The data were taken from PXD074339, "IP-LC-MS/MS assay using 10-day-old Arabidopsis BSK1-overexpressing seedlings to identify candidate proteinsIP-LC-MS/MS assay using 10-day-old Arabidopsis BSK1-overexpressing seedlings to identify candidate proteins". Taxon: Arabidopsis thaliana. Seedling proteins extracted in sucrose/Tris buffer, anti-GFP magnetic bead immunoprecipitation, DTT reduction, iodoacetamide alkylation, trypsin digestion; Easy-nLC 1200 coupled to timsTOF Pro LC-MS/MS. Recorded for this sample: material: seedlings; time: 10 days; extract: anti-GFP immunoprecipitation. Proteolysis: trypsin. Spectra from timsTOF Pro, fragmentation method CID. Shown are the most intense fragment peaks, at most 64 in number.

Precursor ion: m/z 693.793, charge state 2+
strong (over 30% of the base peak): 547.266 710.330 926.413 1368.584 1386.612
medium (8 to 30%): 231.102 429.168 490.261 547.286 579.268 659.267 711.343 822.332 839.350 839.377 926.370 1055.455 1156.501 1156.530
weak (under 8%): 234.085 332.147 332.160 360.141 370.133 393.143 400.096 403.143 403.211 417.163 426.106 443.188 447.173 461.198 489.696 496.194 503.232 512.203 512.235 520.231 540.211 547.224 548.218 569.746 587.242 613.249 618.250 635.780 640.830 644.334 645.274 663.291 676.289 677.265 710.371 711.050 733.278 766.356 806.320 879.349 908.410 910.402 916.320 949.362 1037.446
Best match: TETESEYGSGGGGR
Match probability: 0.99
Elemental formula: C54H83N17O26
Theoretical neutral mass: 1385.5695 Da
Intensity explained: 50%
Protein: Uncharacterized protein At5g39570 (At5g39570, Q9FKA5)
Location: 152-165
Neutral mass: 1385.571 Da
Order not shown by the fragments: T1-E2, G8-S9, G10-R14
Interpreted peaks:
mz,ion
231.102,b2
332.147,b3
403.211,y5
443.188,b4-H2O
461.198,b4
520.231,a5
547.266,y7
548.218,b5
569.746,y12-H2O²⁺
659.267,b6-H2O
677.265,b6
710.330,y8
822.332,b7-H2O
839.377,y9
879.349,b8-H2O
908.410,y10-H2O
926.413,y10
1037.446,y11-H2O
1055.455,y11
1156.501,y12